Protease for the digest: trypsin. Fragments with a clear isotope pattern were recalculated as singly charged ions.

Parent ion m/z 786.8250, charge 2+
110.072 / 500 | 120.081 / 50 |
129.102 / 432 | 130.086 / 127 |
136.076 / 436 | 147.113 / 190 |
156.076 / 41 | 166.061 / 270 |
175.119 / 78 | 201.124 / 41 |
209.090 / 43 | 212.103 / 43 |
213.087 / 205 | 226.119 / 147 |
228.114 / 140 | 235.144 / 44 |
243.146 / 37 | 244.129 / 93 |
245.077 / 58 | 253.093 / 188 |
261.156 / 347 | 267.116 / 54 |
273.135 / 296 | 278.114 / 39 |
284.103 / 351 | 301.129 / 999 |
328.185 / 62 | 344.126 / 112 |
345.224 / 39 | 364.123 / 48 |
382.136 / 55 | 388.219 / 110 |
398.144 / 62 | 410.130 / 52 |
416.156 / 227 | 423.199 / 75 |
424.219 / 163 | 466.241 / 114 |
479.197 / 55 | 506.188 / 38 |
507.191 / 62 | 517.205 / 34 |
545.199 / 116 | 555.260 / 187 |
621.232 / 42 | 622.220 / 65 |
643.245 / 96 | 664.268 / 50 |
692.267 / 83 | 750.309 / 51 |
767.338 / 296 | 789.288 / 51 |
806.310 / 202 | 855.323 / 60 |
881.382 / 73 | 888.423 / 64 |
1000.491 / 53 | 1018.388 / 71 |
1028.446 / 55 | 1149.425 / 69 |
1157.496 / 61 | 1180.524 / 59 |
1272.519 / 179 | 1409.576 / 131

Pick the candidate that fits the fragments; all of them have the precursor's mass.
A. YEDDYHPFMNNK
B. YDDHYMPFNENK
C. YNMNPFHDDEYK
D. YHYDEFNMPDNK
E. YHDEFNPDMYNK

Select E (YHDEFNPDMYNK).

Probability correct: 99%
Peak assignments: 110.072 = imm H; 120.081 = imm F; 129.102 = y1-H2O; 130.086 = y1-NH3; 136.076 = imm Y; 147.113 = y1; 212.103 = internal-NP; 213.087 = internal-PD; 243.146 = y2-H2O; 244.129 = y2-NH3; 245.077 = internal-DE; 253.093 = internal-HD; 261.156 = y2; 273.135 = a2; 278.114 = internal-YN; 301.129 = b2; 344.126 = internal-PDM; 364.123 = internal-HDE-H2O; 382.136 = internal-HDE; 398.144 = b3-H2O; 416.156 = b3; 424.219 = y3; 506.188 = internal-DEFN; 507.191 = internal-PDMY; 517.205 = a4; 545.199 = b4; 555.260 = y4; 621.232 = internal-PDMYN; 664.268 = a5; 692.267 = b5; 750.309 = y6-NH3; 767.338 = y6; 789.288 = b6-NH3; 806.310 = b6; 881.382 = y7; 1018.388 = b8; 1028.446 = y8; 1149.425 = b9; 1157.496 = y9; 1272.519 = y10; 1409.576 = y11